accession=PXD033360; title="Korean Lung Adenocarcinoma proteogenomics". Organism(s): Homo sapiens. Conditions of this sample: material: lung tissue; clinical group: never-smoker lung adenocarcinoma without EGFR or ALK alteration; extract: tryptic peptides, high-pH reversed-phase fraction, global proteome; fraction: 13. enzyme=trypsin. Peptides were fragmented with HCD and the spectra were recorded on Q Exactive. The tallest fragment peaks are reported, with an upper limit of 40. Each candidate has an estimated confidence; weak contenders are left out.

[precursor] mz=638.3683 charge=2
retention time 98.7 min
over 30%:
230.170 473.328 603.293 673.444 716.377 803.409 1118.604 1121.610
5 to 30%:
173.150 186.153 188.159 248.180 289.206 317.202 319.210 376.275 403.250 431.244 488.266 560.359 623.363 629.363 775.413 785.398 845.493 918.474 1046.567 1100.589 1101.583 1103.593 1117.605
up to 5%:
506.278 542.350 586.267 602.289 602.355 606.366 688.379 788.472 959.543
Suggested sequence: (tmt)-SNGDLSPK(tmt)
Confidence: 99%
PTMs: a TMT 6/10/11-plex tag on the N-terminus and a TMT 6/10/11-plex tag on K8
Mass error: -1.2 ppm
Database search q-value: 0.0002
Order not shown by the fragments: none
Interpreted peaks:
376.275: y1
473.328: y2
560.359: y3
673.444: y4
788.472: y5
845.493: y6
959.543: y7
317.202: b1
431.244: b2
488.266: b3
603.293: b4
716.377: b5
803.409: b6
542.350: y3-H2O
586.267: b4-NH3
785.398: b6-H2O
289.206: a1
403.250: a2
688.379: a5
775.413: a6
629.363: p-H2O 2+
230.170: cleaved tag